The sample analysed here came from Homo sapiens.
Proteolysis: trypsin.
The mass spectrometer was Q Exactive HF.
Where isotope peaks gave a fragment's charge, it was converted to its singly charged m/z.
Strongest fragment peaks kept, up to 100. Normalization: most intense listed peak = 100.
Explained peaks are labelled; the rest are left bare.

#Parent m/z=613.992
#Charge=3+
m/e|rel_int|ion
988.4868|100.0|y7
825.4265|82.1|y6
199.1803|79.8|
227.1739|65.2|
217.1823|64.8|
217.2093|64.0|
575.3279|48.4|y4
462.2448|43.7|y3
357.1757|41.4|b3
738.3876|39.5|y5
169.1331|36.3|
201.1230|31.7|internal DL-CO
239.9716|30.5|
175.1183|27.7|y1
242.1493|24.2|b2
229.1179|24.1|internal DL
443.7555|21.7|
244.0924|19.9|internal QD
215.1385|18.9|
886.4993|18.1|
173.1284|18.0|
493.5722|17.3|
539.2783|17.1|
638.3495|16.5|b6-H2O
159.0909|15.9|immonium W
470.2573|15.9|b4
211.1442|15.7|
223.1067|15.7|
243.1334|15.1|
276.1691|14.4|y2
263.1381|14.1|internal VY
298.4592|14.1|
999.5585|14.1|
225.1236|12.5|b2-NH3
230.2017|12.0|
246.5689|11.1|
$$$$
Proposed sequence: LQDLVSPVYSYLWTR
P(correct): 99%
Mods: none | Elemental formula: C87H130N20O24 | Monoisotopic mass: 1838.9567 Da | Intensity explained: 51% | Protein: Nondiscriminating glutamyl-tRNA synthetase EARS2, mitochondrial (EARS2, Q5JPH6) | Protein positions: 413-427 | Taxon: Homo sapiens | Stretches of unproven order: L1-Q2, V5-V8